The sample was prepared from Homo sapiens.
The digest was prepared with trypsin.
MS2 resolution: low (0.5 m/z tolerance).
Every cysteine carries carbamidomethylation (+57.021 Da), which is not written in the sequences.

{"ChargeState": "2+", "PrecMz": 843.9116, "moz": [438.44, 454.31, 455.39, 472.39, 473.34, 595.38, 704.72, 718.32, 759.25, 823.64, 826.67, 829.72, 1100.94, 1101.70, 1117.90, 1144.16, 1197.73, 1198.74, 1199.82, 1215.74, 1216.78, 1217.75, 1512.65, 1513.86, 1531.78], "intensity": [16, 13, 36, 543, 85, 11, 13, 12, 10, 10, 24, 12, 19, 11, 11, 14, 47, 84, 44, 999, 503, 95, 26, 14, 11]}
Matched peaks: y4-NH3 455.39, y4 472.39, y4 isotope 473.34, b14-H2O 1197.73, b14-NH3 1198.74, b14-NH3 isotope 1199.82, b14 1215.74, b14 isotope 1216.78
Candidates, best first: {"RSGGGAGSNGSVLDPAER": "toss-up, 60%"}
Neutral mass: 1685.809 Da